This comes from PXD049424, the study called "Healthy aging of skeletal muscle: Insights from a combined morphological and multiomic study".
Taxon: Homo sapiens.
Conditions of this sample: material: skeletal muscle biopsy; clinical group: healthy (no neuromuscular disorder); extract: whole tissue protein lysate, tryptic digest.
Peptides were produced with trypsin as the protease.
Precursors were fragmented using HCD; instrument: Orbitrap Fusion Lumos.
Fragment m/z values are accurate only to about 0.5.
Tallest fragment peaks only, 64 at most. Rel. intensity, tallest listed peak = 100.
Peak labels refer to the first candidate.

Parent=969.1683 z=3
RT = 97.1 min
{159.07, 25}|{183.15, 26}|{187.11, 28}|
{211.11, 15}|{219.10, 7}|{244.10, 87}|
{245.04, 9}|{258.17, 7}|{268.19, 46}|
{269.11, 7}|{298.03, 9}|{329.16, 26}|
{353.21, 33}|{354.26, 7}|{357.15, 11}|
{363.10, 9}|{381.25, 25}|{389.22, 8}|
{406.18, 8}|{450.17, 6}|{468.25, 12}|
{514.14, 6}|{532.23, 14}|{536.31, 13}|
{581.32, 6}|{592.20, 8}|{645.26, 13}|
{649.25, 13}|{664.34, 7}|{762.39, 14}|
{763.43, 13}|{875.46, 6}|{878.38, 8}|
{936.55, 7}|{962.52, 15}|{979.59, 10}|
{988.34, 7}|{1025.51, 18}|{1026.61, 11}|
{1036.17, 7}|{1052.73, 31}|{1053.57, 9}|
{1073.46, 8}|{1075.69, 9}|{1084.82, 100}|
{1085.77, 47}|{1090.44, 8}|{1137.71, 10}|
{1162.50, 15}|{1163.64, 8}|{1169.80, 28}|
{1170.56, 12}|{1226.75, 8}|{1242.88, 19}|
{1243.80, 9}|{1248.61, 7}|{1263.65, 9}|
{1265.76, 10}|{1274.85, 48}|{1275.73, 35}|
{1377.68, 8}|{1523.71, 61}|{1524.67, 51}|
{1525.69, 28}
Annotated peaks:
mz,ion
159.07,a2
187.11,b2
244.10,b3
258.17,y2-H2O
329.16,a4
357.15,b4
389.22,y3
536.31,y4
664.34,y5
762.39,y12^2
763.43,y6
878.38,y7
979.59,y16^2
1025.51,y8
1026.61,y8 13C
1036.17,y17^2
1075.69,y18-H2O^2
1084.82,y18^2
1162.50,y9
1163.64,y9 13C
1169.80,y20^2
1263.65,y10
1265.76,y22-H2O^2
1274.85,y22^2
1523.71,y12
1524.67,y12 13C
Putative peptide: SVGLPIGLPLSSM(ox)IPYTHFDVQFLEK isolated at M+1
ID confidence: moderate, 65%